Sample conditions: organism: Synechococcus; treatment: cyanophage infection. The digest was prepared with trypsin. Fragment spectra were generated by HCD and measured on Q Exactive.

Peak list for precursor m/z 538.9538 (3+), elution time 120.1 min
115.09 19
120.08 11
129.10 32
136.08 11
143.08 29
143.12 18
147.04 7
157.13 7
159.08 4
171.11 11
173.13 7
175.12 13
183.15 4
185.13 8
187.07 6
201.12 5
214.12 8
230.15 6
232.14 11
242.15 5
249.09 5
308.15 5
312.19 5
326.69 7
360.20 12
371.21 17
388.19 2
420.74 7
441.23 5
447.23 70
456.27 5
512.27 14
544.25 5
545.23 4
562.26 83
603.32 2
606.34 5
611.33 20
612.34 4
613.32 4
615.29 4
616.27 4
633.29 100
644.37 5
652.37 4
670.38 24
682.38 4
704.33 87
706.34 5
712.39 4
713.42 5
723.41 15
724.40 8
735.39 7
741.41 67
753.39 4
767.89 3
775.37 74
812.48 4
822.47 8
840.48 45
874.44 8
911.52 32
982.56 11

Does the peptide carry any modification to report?
The answer is no.

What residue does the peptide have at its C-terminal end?
R, that is, arginine.

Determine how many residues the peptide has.
Length: 16 residues.

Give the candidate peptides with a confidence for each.
KTPLTEAVAAADSQGR
Posterior probability: 99%

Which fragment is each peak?
633.29,y6
704.33,y7
562.26,y5
775.37,y8
447.23,y4
741.41,b7
840.48,b8
911.52,b9
143.08,int(AA)
670.38,b6
115.09,int(AA-CO)
143.12,int(AV-CO)
371.21,b7^2
723.41,b7-H2O
512.27,int(PLTEA)
175.12,y1
360.20,y3
171.11,int(AV)
232.14,y2
982.56,b10
822.47,b8-H2O
214.12,int(AAA)
874.44,y9
326.69,b6-H2O^2
420.74,b8^2
230.15,b2
187.07,int(AD)
242.15,int(AVA)
713.42,a7
308.15,y6-H2O^2
441.23,int(PLTE)
456.27,b9^2
312.19,int(TPL)
544.25,y5-H2O
616.27,y6-NH3
812.48,a8
615.29,y6-H2O
652.37,b6-H2O
545.23,y5-NH3
159.08,int(AD-CO)
388.19,y8^2